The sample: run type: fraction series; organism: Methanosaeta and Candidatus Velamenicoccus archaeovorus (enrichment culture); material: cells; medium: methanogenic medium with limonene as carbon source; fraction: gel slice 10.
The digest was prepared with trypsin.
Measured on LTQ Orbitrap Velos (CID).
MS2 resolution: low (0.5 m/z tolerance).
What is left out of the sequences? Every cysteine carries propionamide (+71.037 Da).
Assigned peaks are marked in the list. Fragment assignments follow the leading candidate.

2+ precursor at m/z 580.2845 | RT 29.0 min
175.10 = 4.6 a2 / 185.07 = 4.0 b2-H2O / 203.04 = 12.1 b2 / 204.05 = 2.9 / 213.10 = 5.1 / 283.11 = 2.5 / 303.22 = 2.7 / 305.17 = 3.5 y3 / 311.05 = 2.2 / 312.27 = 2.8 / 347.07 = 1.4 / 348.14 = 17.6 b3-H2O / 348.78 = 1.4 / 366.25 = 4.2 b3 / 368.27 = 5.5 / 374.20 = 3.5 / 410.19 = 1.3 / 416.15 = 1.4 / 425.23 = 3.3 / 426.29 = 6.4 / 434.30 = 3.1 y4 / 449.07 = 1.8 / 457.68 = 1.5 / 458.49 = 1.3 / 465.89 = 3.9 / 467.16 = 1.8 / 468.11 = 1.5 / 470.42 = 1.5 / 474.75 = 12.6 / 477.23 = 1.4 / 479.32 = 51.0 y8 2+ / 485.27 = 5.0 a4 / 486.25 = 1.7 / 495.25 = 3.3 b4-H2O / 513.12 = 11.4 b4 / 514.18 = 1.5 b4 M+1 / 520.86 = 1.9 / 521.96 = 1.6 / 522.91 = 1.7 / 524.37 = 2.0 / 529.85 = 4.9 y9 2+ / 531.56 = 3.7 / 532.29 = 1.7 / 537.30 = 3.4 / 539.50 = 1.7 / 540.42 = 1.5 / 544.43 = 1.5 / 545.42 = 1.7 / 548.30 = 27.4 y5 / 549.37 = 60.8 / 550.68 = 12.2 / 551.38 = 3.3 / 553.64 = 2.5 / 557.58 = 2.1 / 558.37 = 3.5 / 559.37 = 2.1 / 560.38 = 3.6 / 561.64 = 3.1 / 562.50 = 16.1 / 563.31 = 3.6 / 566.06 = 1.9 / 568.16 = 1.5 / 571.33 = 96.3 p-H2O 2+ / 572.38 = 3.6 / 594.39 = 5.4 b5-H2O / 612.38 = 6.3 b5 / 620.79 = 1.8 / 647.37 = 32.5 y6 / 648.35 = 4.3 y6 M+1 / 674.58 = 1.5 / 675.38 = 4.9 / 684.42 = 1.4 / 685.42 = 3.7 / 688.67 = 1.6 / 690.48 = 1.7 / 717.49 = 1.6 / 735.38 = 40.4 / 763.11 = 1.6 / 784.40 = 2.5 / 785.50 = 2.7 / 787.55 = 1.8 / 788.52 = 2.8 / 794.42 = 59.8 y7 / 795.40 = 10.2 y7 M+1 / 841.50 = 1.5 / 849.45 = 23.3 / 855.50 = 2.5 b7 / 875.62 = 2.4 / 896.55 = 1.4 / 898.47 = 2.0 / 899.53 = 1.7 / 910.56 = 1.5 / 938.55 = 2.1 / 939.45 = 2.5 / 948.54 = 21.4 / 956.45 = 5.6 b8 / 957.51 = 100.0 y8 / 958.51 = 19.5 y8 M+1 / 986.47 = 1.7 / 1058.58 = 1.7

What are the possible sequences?
TTYFVNETGK
P(correct): 0.99

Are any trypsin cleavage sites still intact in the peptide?
None were missed.

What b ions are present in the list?
b2, b3, b4, b5, b7 and b8.

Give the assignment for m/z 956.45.
The signal at m/z 956.45 is annotated b8: the first 8 residues (TTYFVNET), charge 1+.